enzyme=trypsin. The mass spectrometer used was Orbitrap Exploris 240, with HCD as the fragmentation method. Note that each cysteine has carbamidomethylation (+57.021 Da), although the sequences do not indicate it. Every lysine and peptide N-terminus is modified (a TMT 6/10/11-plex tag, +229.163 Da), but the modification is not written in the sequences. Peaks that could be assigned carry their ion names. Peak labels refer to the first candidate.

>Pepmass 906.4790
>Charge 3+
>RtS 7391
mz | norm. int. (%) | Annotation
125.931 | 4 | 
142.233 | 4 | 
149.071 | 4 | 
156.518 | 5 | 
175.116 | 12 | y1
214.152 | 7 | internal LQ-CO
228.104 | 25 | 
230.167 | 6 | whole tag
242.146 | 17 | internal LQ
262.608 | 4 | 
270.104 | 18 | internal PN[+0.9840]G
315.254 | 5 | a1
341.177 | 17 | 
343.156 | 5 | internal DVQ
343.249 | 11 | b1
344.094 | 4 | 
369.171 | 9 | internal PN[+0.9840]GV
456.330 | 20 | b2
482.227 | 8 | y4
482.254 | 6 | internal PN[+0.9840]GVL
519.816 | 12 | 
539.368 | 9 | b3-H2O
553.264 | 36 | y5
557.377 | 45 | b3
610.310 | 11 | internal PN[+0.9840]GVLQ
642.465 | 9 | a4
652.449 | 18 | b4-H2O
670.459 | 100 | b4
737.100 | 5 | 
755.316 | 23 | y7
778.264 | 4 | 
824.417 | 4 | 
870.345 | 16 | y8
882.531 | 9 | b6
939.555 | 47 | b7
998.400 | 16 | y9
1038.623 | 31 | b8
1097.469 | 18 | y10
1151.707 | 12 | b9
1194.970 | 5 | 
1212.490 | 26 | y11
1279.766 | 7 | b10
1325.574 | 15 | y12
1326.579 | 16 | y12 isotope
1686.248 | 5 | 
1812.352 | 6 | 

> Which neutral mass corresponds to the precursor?
Multiplying (m/z − 1.00728) by 3 gives a neutral mass of 2716.415 Da.

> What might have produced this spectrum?
LITLPN[+0.9840]GVLQILDVQDSDAGSYR
Assignment confidence: fairly confident

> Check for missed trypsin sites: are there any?
Count: 0.

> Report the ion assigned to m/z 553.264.
The identity of the m/z 553.264 peak is y5: the last 5 residues (AGSYR), charge 1+.

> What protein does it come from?
Immunoglobulin superfamily DCC subclass member 4 (Igdcc4, Q9EQS9), residues 188 to 210.